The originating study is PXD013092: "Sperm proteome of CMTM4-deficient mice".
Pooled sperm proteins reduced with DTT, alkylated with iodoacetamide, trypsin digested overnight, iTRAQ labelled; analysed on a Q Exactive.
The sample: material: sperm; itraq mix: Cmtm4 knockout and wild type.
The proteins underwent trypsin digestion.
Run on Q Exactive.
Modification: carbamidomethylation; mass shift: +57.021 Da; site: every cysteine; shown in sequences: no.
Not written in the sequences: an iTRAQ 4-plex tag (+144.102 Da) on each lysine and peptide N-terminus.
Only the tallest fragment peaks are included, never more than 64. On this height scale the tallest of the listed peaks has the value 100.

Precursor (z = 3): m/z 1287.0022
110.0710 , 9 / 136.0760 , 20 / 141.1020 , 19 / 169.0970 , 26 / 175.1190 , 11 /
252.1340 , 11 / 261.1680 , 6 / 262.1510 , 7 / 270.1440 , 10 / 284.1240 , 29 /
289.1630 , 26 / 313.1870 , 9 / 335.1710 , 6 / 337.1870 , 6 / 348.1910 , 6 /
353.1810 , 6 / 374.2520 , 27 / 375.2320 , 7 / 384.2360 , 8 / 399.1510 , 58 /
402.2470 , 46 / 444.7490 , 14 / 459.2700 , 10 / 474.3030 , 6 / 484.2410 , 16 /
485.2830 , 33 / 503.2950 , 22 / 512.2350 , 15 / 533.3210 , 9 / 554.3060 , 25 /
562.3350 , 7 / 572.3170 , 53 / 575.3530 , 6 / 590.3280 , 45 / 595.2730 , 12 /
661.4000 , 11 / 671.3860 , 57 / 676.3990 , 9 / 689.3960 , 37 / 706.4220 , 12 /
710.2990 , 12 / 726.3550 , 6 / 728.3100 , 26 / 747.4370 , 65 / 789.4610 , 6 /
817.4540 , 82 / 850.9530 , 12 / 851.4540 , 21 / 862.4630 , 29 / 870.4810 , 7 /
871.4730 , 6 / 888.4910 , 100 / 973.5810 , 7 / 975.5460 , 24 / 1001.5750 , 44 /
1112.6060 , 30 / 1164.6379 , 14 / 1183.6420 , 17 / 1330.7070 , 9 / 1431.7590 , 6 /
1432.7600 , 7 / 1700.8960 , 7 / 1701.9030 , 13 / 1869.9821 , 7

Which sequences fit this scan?
1) GSITSVQAIYVPADDLTDPAPATTFAHLDATTVLSR	secure, 99%

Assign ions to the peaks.
110.0710: H immonium, 136.0760: Y immonium, 141.1020: internal PA-CO, 169.0970: internal PA, 175.1190: y1, 252.1340: internal PAT-H2O, 261.1680: a2, 262.1510: y2, 270.1440: internal PAT, 284.1240: internal PAD, 289.1630: b2, 313.1870: internal QAI, 337.1870: internal PAPA, 348.1910: internal AIY, 374.2520: a3, 375.2320: y3, 384.2360: b3-H2O, 399.1510: internal PADD, 402.2470: b3, 474.3030: y4, 485.2830: b4-H2O, 503.2950: b4, 512.2350: internal PADDL, 562.3350: a5, 572.3170: b5-H2O, 575.3530: y5, 590.3280: b5, 661.4000: a6, 671.3860: b6-H2O, 676.3990: y6, 689.3960: b6, 747.4370: y7, 789.4610: a7, 817.4540: b7, 850.9530: y16^2+, 851.4540: y16^2+ iso1, 862.4630: y8, 870.4810: b8-H2O, 888.4910: b8, 973.5810: a9, 975.5460: y9, 1001.5750: b9, 1112.6060: y10, 1164.6379: b10, 1183.6420: y11, 1330.7070: y12, 1431.7590: y13, 1432.7600: y13 iso1, 1700.8960: y16, 1701.9030: y16 iso1

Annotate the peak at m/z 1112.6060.
Peak at m/z 1112.6060, assigned y10: the last 10 residues (HLDATTVLSR), charge 1+.